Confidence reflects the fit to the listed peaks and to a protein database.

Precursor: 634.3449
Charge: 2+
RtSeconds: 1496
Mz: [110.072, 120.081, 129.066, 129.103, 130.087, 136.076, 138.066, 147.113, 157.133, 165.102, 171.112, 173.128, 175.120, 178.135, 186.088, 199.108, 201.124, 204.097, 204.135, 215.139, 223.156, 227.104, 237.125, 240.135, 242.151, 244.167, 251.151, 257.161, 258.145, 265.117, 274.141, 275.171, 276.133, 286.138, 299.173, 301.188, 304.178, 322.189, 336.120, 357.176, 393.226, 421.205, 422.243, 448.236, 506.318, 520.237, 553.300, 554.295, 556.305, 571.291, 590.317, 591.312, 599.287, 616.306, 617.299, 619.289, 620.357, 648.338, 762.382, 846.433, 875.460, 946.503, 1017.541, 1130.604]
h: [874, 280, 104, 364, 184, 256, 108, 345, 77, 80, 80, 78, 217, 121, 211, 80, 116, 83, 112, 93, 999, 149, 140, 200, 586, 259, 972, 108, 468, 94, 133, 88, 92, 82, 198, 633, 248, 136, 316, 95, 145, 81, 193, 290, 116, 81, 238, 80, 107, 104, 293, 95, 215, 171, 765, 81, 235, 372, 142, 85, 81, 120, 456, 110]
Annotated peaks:
ion	m/z
y1 +K	147.113
y2 +Q	275.171
y3 +F	422.243
y5 +PE	648.338
y6 +N	762.382
y7 +I	875.460
y8 +A	946.503
y9 +A	1017.541
b2 +HL	251.151
b3 +A	322.189
b4 +A	393.226
b6 +IN	620.357
y1-H2O	129.103
y1-NH3	130.087
y2-H2O	257.161
y2-NH3	258.145
b3-H2O	304.178
a2	223.156
PE-CO internal	199.108
PE internal	227.104
AIN internal	299.173
Imm-H	110.072
Imm-F	120.081
Candidates:
- HLAAINPEFQK 99%
Mods: none
Molecular formula: C58H90N16O16
Precursor mass error: +2.5 ppm
Bond coverage: 8 of 10

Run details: Digestion was done with trypsin. Instrument: Q Exactive HF-X (fragmentation by HCD).